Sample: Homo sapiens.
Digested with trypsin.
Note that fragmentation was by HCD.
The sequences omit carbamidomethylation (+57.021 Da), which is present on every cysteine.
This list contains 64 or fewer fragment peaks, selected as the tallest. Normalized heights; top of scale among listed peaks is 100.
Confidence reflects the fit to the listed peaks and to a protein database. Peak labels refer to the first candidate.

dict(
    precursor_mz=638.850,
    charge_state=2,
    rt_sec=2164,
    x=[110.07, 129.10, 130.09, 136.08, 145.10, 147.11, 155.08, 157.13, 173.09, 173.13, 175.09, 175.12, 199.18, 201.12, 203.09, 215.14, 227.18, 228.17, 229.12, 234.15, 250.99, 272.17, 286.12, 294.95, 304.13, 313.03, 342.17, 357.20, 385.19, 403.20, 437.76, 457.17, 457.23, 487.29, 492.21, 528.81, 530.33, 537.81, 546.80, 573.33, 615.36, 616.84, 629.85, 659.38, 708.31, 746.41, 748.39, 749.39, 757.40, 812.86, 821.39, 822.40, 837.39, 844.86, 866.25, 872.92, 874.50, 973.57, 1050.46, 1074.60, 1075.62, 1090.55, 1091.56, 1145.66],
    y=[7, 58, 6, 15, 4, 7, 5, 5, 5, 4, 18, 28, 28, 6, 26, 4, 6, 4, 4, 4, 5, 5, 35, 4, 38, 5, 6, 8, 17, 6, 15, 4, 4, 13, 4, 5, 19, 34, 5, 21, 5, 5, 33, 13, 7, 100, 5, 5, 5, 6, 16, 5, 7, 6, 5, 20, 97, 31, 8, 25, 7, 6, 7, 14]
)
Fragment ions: 175.12 is y1, 530.33 is y4, 659.38 is y5, 746.41 is y6, 874.50 is y7, 437.76 is y7^2, 973.57 is y8, 487.29 is y8^2, 537.81 is y9^2, 1145.66 is y10, 573.33 is y10^2, 203.09 is b2, 304.13 is b3, 403.20 is b4, 528.81 is y9-18^2, 286.12 is b3-18, 385.19 is b4-18, 175.09 is a2, 629.85 is parent-18^2, 145.10 is int AT-28, 155.08 is int AT-18, 173.09 is int AT, 173.13 is int TV-28, 199.18 is int LI-28, 201.12 is int TV, 227.18 is int LI, 228.17 is int VK
Peptide call: MATVKSELIER (0.99)
Calculated mass: 1275.6857 Da; Bonds covered: 8 of 10; Protein match: L-lactate dehydrogenase A-like 6B (LDHAL6B, Q9BYZ2); Taxon: Homo sapiens; Precursor neutral mass: 1275.685 Da; Residues whose order the peaks leave open: L8-E10